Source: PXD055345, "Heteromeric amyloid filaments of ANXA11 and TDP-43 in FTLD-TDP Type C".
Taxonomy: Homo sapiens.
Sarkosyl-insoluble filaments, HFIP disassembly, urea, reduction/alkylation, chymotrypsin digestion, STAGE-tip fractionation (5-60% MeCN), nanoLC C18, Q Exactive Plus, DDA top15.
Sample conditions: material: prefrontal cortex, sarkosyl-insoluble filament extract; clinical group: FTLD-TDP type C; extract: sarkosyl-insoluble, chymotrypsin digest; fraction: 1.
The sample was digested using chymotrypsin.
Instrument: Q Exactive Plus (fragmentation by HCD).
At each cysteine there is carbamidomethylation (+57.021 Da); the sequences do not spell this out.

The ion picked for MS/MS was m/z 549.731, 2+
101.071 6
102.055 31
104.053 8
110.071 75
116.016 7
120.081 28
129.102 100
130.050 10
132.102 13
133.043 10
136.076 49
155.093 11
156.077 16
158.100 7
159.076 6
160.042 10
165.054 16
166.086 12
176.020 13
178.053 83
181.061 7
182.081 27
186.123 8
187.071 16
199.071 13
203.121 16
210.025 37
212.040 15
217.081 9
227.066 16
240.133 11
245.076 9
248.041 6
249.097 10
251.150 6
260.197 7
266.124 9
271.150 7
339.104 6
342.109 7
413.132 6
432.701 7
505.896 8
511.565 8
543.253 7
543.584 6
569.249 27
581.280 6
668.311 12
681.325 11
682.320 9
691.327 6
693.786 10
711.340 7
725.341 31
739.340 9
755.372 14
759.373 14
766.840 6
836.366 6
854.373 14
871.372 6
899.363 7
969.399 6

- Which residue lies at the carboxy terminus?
  Tyrosine, written Y.

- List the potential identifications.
  * EDEGVRACY - firm, 99%

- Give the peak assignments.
  - a1+, 102.055
- Imm-C(cam), 133.043
- Imm-Y, 136.076
- y1+, 182.081
- a2+, 217.081
- b2-H2O+, 227.066
- b2+, 245.076
- y2+, 342.109
- b4-H2O+, 413.132
- y4+, 569.249
- y5+, 668.311
- y6+, 725.341
- b7-H2O+, 739.340
- y7-H2O+, 836.366
- y7+, 854.373
- b8-H2O+, 899.363
- y8+, 969.399

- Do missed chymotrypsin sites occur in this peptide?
  Zero.

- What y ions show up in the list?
  y1, y2, y4, y5, y6, y7 and y8.